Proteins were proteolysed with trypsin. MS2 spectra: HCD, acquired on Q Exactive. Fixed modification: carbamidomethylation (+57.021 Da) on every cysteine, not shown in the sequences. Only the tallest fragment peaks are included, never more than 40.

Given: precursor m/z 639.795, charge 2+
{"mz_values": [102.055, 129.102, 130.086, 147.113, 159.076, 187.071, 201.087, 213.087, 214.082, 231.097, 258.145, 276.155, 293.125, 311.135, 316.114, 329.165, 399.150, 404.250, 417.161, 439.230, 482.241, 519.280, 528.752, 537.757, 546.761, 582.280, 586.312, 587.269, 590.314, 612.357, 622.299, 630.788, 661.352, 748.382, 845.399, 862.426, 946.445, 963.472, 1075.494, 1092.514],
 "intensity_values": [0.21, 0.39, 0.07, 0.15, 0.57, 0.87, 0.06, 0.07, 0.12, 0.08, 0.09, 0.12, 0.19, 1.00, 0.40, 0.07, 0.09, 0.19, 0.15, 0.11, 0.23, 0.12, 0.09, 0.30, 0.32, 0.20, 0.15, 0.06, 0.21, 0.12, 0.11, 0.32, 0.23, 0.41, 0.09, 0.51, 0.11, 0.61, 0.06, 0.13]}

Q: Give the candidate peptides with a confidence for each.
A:
#1 DAETNASADKEK [0.95]

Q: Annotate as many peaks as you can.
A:
187.071: b2
963.472: y9
159.076: a2
862.426: y8
748.382: y7
316.114: b3
129.102: y1-H2O
630.788: precursor-H2O^2
546.761: y10^2
537.757: y10-H2O^2
482.241: y9^2
102.055: imm. E
590.314: y5
582.280: y11^2
404.250: y3
147.113: y1
417.161: b4
1092.514: y10
276.155: y2
519.280: y4
946.445: y9-NH3
845.399: y8-NH3
258.145: y2-H2O
399.150: b4-H2O
231.097: ET internal
130.086: y1-NH3
213.087: ET-H2O internal
1075.494: y10-NH3
201.087: AE internal